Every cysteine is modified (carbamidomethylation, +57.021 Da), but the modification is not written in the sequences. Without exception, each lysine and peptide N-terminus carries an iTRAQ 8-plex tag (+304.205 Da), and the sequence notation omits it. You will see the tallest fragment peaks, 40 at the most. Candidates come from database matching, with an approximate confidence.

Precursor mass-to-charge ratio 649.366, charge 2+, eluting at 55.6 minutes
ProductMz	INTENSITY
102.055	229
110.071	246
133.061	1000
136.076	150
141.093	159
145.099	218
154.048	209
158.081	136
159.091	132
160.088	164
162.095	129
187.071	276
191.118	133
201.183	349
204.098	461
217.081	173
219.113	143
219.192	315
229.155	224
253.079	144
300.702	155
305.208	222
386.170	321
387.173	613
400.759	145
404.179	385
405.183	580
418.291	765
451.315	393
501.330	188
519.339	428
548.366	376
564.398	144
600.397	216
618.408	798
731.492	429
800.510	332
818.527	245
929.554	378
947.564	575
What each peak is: y1 at 133.061 | y2 at 204.098 | b1 at 418.291 | b2 at 519.339 | b3 at 618.408 | b4 at 731.492 | b5 at 818.527 | b6 at 947.564 | y2-NH3 at 187.071 | b2-H2O at 501.330 | b3-H2O at 600.397 | b5-H2O at 800.510 | b6-H2O at 929.554 | int(FA-CO) at 191.118 | int(SE) at 217.081 | int(FA) at 219.113 | imm. E at 102.055 | cleaved tag at 305.208
Putative IDs: {"LTVLSEFAN": 0.99}
Modified residues: only the fixed ones | Chemical formula: C52[13C]7H96N13[15N]O18 | Bonds covered: 8 of 8 | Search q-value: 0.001 | Measured neutral mass: 1296.717 Da | Cleavage: one end was not made by the enzyme | Order not shown by the fragments: none

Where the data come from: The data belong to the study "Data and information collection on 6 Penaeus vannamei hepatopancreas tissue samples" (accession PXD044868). Source organism: Penaeus vannamei. Conditions of this sample: material: hepatopancreas; treatment: white spot syndrome virus infection; time: 12 h post infection. Digested with trypsin. Acquisition was done on Q Exactive HF.